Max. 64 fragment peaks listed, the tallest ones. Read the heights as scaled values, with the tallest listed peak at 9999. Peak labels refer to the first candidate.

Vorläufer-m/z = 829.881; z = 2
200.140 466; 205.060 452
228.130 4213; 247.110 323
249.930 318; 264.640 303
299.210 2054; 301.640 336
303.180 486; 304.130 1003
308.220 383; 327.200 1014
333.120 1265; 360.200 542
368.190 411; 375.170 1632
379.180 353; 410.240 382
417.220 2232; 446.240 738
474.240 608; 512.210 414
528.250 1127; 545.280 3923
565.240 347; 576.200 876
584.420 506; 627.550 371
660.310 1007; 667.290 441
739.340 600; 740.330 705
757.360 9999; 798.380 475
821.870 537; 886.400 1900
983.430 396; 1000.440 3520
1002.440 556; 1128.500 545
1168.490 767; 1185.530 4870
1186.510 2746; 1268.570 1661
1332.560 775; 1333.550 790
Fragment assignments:
303.18	y2 +QR
360.20	y3 +G
417.22	y4 +G
545.28	y5 +Q
660.31	y6 +D
757.36	y7 +P
886.40	y8 +E
1000.44	y9 +N
1128.50	y10 +Q
1185.53	y11 +G
1332.56	y12 +M[Oxidation]
228.13	b3 +VAG
327.20	b4 +V
474.24	b5 +M[Oxidation]
528.25	y5-NH3
739.34	y7-H2O
740.33	y7-NH3
983.43	y9-NH3
1168.49	y11-NH3
1268.57	y12-CH4SO
410.24	b5-CH4SO
200.14	a3
299.21	a4
446.24	a5
247.11	internal-VM[Oxidation]
375.17	internal-AGVM[Oxidation]
Leading candidate: VAGVM[Oxidation]GQNEPDQGGQR
Estimated probability: 99%
Lower-ranked matches: none
Modifications: oxidation on M5; Elemental formula: C65H107N23O26S; Intensity explained: 78%; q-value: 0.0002; Protein: 3-hydroxyacyl-CoA dehydrogenase type-2 (Hsd17b10, O70351); Residues: 132-147; Measured neutral mass: 1657.747 Da; Order not fixed by the main ion series: V1-G3, Q15-R16

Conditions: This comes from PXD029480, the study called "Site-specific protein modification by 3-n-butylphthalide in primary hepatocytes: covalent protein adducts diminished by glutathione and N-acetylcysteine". The sample derives from Rattus norvegicus. The protease used was trypsin. These spectra were measured on Q Exactive HF-X.